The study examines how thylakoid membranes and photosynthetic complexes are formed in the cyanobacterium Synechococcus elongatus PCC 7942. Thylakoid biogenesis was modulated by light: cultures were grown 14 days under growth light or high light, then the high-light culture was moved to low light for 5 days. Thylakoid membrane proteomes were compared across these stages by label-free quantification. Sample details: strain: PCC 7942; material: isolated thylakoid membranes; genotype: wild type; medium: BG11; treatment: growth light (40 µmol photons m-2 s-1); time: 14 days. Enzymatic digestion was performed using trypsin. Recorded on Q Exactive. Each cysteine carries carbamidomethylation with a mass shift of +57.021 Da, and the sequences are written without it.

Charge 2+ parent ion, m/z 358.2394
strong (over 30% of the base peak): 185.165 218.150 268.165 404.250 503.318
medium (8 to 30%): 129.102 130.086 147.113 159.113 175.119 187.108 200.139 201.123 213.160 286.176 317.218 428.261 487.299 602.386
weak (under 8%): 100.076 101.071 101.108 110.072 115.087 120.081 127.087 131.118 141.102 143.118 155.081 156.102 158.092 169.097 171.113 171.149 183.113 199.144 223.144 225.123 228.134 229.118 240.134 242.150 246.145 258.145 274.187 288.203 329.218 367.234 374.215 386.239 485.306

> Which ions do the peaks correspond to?
147.113 y1 +K
218.150 y2 +A
317.218 y3 +V
404.250 y4 +S
503.318 y5 +V
602.386 y6 +V
213.160 b2 +LV
129.102 y1-H2O
130.086 y1-NH3
200.139 y2-H2O
201.123 y2-NH3
386.239 y4-H2O
485.306 y5-H2O
185.165 a2
143.118 int(VA-CO)
159.113 int(VS-CO)
169.097 int(VS-H2O)
171.113 int(VA)
171.149 int(VV-CO)
187.108 int(VS)
199.144 int(VV)
240.134 int(SVA-H2O)
258.145 int(SVA)
268.165 int(VVS-H2O)
286.176 int(VVS)
101.108 imm(K)

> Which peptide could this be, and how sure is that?
LVVSVAK - 99%

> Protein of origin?
RNA polymerase sigma factor SigA3 (sigA3, Q31QG5), residues 96 to 102; the same sequence is also encoded elsewhere (other genes: 5).

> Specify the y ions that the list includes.
y1, y2, y3, y4, y5 and y6.

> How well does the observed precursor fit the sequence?
By calculation the m/z is 358.2393, which means an error of +0.4 ppm.

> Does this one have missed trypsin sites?
No missed cleavages.